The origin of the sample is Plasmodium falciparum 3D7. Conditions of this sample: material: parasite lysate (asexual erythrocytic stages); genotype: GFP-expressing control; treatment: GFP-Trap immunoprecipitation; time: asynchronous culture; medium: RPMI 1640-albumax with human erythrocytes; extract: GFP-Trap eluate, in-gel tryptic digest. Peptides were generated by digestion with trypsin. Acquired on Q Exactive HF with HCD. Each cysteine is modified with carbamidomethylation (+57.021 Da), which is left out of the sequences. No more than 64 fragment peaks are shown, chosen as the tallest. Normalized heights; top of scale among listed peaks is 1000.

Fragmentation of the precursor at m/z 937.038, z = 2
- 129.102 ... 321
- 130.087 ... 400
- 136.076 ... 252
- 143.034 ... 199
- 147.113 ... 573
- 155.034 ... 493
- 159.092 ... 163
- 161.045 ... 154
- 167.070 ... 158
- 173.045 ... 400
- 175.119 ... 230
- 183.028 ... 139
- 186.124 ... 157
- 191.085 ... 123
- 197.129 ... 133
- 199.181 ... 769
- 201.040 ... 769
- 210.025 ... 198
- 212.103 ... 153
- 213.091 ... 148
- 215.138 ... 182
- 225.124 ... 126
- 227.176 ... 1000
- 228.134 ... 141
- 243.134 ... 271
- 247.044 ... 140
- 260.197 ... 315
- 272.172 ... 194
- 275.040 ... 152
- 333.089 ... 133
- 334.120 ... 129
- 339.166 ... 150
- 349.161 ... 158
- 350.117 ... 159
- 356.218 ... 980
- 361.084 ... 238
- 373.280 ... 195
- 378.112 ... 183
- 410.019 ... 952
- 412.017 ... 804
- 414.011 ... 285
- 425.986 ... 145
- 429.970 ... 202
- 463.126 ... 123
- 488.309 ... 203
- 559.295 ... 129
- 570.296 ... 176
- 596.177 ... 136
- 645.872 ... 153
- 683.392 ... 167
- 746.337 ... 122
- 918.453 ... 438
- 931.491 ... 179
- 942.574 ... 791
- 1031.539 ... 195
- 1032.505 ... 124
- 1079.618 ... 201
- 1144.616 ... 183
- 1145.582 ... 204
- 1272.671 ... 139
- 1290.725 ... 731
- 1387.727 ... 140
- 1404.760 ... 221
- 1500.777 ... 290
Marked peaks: 147.11 y1, 260.20 y2, 373.28 y3, 488.31 y4, 942.57 y8, 1079.62 y9, 1290.73 y11, 645.87 y11 2+, 1404.76 y12, 227.18 b2, 356.22 b3, 931.49 b8, 1272.67 b11, 1500.78 b13, 129.10 y1-H2O, 130.09 y1-NH3, 1387.73 y12-NH3, 199.18 a2, 349.16 internal PNH, 559.30 internal PNHPI, 570.30 internal PIMID
Match: ILEINPNHPIMIDLLK
Confidence: firm
Runners-up: -
Modifications: none
Elemental formula: C86H145N21O23S
Backbone bonds with an ion: 11 of 15
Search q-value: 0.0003
Source protein: Endoplasmin, putative (PF3D7_1222300, Q8I0V4)
Precursor neutral mass: 1872.061 Da
Order taken from the database: P6-N7, P9-M11